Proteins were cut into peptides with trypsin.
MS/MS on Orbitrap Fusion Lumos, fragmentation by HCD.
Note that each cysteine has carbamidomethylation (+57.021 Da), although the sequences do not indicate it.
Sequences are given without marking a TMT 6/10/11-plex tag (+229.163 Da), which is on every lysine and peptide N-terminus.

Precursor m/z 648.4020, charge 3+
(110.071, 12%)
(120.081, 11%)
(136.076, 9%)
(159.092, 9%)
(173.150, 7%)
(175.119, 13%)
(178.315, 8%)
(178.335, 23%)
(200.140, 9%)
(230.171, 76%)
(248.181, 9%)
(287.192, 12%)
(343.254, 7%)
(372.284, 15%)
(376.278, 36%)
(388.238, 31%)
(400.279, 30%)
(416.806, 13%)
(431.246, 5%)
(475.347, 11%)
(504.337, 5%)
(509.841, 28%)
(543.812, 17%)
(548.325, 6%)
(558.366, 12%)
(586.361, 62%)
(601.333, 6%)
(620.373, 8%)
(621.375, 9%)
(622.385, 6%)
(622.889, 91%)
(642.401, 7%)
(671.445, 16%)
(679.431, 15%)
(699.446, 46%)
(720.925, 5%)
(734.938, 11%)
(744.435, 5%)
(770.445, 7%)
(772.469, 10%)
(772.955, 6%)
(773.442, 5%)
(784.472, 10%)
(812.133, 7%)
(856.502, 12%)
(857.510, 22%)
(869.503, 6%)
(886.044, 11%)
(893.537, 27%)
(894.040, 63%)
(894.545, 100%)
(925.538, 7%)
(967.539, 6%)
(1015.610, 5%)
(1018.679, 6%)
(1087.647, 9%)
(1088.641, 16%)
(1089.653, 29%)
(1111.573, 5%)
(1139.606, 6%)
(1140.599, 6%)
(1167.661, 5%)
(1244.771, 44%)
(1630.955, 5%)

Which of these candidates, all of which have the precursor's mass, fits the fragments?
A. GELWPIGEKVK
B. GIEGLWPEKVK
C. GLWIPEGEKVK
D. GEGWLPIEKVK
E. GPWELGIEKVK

The answer is C, GLWIPEGEKVK. b and y ions that find a matching peak: 9 for A, 11 for B, 16 for C, 6 for D and 6 for E.

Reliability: 99%
Matched peaks:
622.889: y7^2
230.171: intact tag
586.361: b3
699.446: b4
1244.771: y7
376.278: y1
400.279: b2
509.841: y5^2
671.445: a4
372.284: a2
679.431: y8^2
416.806: y3^2
558.366: a3
287.192: b1
475.347: y2
734.938: b9^2
784.472: b10^2
772.469: y9^2
159.092: imm. W
642.401: prec-H2O^3
925.538: b6
1018.679: y5
869.503: internal PEGEKV